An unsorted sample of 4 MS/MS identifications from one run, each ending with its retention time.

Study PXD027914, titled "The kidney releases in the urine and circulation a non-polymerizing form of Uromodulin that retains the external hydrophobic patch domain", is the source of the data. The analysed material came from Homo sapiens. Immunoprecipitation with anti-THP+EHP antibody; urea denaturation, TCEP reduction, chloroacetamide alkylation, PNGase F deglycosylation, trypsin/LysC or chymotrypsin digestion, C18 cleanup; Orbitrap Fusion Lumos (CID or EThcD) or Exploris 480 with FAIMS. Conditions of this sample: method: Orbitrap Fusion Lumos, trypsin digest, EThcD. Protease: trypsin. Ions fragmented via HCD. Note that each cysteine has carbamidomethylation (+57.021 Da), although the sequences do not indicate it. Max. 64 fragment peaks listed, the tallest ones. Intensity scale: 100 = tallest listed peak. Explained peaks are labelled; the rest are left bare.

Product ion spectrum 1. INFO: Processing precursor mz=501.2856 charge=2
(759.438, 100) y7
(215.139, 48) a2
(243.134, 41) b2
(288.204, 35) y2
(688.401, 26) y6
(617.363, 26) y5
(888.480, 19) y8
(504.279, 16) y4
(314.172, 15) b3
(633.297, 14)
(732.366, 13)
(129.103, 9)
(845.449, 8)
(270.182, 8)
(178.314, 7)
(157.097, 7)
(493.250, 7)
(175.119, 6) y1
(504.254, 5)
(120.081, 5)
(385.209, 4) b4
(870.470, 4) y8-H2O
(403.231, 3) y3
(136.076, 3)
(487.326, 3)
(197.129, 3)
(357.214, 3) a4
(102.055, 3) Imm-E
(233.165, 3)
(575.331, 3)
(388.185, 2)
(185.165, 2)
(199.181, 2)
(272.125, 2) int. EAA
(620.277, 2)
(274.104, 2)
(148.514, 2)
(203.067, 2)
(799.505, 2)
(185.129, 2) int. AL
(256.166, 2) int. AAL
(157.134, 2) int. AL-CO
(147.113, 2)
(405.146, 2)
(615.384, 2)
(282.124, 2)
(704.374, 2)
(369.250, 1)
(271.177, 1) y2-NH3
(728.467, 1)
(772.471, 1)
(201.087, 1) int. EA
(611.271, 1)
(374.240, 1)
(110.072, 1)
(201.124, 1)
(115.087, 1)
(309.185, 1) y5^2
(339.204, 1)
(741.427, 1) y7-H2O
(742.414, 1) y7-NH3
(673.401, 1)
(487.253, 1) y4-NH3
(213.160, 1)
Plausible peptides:
  LEAALTDLR: 0.99
Elution time: 53.3 minutes

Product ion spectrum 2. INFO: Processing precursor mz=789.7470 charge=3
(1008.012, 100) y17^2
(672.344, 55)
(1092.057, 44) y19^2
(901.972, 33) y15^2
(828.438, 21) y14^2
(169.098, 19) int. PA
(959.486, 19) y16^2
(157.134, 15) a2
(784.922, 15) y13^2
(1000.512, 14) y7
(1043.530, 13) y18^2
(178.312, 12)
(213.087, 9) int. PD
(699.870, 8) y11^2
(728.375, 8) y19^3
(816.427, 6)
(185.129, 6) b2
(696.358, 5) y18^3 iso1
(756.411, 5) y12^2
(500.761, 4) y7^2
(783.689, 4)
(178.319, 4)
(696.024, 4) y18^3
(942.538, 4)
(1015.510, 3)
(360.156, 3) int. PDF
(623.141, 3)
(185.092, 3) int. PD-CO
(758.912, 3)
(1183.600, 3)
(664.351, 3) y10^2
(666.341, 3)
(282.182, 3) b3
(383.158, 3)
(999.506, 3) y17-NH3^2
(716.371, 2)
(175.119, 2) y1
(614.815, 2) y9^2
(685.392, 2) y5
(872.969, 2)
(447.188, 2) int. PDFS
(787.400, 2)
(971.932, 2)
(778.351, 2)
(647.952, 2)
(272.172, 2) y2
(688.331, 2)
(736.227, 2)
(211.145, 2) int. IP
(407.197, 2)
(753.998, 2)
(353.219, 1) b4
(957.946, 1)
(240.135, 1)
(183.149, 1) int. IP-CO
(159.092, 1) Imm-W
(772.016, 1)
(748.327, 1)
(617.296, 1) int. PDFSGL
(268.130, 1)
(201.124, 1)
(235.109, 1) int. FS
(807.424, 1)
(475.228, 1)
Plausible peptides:
  AIPAPDFSGLAVIDWEAWRPR: 0.99
Elution time: 159.9 minutes

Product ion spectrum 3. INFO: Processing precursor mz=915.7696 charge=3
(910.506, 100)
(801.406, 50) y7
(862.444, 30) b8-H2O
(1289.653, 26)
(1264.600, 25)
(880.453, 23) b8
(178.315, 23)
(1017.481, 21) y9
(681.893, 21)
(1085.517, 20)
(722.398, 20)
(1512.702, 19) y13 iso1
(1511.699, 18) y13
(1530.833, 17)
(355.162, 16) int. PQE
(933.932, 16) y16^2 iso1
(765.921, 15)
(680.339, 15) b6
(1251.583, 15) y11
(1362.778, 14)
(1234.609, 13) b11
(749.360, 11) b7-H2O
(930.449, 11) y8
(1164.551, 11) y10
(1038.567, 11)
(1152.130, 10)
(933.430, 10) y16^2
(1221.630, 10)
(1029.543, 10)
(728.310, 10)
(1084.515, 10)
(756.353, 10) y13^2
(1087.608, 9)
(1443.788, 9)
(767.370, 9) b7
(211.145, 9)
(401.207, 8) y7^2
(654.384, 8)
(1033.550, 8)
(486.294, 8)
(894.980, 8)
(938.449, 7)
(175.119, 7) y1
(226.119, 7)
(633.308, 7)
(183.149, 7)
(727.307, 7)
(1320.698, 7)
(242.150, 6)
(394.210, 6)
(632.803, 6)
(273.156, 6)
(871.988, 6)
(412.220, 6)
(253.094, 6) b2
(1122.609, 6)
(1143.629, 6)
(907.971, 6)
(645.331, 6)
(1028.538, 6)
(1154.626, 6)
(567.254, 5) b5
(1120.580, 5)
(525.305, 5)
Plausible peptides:
  N[Deamidated]HNSLLSLPQEPYSFSEPAQQAMR: 0.95
Elution time: 118.4 minutes

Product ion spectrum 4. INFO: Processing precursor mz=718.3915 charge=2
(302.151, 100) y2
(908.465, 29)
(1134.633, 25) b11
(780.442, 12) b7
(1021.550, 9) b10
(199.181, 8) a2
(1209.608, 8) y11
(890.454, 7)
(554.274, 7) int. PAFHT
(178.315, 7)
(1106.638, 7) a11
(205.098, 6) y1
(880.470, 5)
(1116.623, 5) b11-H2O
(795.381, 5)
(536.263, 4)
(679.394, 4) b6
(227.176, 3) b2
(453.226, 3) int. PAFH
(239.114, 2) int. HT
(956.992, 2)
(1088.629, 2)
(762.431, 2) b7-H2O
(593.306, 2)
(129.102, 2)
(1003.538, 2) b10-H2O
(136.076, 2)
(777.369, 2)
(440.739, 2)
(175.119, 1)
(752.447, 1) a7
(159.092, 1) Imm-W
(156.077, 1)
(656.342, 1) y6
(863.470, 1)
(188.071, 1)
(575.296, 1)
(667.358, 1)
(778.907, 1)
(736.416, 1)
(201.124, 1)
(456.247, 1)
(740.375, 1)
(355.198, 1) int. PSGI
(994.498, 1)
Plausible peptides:
  LLPAFHTPSGIPW: 0.99
Elution time: 133.4 minutes